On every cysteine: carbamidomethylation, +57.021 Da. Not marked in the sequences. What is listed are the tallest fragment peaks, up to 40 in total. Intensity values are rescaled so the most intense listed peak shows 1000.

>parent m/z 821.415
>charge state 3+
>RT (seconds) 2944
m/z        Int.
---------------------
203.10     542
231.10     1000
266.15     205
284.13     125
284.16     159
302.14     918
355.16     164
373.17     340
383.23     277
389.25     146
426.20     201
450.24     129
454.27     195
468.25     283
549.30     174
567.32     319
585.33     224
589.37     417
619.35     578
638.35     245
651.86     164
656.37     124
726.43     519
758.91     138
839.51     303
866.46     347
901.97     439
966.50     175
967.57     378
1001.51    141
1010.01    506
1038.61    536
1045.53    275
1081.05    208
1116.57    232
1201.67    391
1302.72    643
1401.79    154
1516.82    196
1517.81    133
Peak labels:
y3 389.25
y5 589.37
y6 726.43
y7 839.51
y8 967.57
y9 1038.61
y10 1201.67
y11 1302.72
y11++ 651.86
y12 1401.79
y13 1516.82
y13++ 758.91
y15++ 866.46
y16++ 901.97
y17++ 966.50
y18++ 1010.01
y19++ 1045.53
y20++ 1081.05
y21++ 1116.57
b2 231.10
b3 302.14
b4 373.17
y18-NH3++ 1001.51
b3-H2O 284.13
b4-H2O 355.16
b5-H2O 426.20
a2 203.10
Best candidate: TEAAASEASQDVTYAQLHSLTLR (confidence 99%)
PTMs: none | Theoretical neutral mass: 2461.2085 Da | Explained intensity: 76% | Cleavages seen: 17 of 22 | Source protein: Leukocyte immunoglobulin-like receptor subfamily B member 3 (LILRB3, O75022) | Stretches of unproven order: T1-E2, S9-Q10, S19-L20, T21-R23

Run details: Sample species: Homo sapiens. Precursor fragmentation: HCD.